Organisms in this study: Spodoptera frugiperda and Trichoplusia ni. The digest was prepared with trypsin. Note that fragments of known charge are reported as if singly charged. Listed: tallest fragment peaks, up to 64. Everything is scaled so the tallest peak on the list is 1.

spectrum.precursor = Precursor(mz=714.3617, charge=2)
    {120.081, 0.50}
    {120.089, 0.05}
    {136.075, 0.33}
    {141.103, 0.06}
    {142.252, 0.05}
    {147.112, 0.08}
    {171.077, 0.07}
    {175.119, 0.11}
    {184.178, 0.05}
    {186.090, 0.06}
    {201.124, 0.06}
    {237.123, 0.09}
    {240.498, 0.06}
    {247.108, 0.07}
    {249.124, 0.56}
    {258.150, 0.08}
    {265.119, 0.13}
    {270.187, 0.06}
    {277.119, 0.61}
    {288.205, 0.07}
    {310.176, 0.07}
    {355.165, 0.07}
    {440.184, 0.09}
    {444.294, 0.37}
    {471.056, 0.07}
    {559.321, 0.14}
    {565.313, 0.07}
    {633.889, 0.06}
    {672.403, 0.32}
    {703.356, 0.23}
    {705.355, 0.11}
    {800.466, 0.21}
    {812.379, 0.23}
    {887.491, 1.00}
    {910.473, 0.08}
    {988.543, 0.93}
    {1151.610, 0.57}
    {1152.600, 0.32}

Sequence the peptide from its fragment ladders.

The precursor m/z of 714.3617 at charge 2+ translates to a neutral mass of 1426.709 Da.

y ladder, starting at 19.018 for water plus a proton, read from the C-terminus:
y1 175.119: +156.101 = R
y2 288.205: +113.086 = L/I
y 444.294: +156.089 = possibly R, or G + V
y 559.321: +115.027 = D
y 672.403: +113.082 = L/I
y 800.466: +128.063 = Q
y 887.491: +87.025 = S
y 988.543: +101.052 = T
y 1151.610: +163.067 = Y
From the final y ion to the full peptide (MH+): 276.11 = possibly E + F

b series, read from the N-terminus, beginning at a proton (1.007):
b2 277.119: +276.112 = possibly E + F
b3 440.184: +163.065 = Y

Partial sequence: [276.112 Da]YTSQLD[156.089 Da]LR. Leu and Ile weigh the same, so both are written L.

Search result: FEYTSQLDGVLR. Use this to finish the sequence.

276.112: FE, 276.111 by calculation
156.089: GV, 156.090 by calculation
The whole peptide comes to 1426.709 Da, against 1426.709 measured.

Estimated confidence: 99%
Labelled peaks: 887.491 is y8, 988.543 is y9, 277.119 is b2, 1151.610 is y10, 249.124 is a2, 120.081 is F immonium, 444.294 is y4, 136.075 is Y immonium, 672.403 is y6, 800.466 is y7, 559.321 is y5, 265.119 is int(YT), 705.355 is precursor-H2O²⁺, 175.119 is y1, 237.123 is int(YT-CO), 440.184 is b3, 247.108 is int(YT-H2O), 288.205 is y2